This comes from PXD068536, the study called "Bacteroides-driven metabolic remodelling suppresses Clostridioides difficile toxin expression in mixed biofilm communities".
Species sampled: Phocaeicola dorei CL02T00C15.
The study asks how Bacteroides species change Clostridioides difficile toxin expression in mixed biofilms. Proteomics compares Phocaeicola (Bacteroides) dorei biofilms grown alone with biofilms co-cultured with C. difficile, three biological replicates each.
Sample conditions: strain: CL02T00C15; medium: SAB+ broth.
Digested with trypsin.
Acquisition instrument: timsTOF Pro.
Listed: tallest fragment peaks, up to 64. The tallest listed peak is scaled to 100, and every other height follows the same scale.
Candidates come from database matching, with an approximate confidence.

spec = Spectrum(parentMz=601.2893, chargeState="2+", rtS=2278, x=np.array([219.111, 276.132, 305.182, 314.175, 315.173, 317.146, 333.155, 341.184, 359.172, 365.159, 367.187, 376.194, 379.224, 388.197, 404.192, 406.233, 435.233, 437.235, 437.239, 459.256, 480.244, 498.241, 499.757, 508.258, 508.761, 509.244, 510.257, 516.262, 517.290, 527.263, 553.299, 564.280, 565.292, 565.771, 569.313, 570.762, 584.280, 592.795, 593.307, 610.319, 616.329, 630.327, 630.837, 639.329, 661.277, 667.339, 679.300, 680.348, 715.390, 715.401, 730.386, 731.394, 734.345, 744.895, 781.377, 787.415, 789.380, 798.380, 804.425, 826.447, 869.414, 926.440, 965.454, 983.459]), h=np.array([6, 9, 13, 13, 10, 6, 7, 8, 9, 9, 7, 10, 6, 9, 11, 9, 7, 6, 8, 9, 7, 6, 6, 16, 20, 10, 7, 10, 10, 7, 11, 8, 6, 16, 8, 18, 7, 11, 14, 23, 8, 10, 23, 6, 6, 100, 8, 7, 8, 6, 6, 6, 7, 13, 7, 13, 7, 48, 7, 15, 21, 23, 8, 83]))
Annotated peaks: 667.339 [y(7)] | 983.459 [y(11)] | 798.380 [y(8)] | 926.440 [y(10)] | 610.319 [y(6)] | 869.414 [y(9)] | 565.771 [y(12) 2+] | 305.182 [y(3)] | 553.299 [y(5)] | 404.192 [b(5)] | 376.194 [a(5)] | 276.132 [b(3)] | 406.233 [y(4)] | 965.454 [y(11)-H2O] | 333.155 [b(4)] | 219.111 [b(2)]
Putative peptide: AFGGAMGGFTTGK (0.99)
Cleavages seen: 10 of 12
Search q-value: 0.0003
Species: Phocaeicola dorei
Observed mass: 1200.564 Da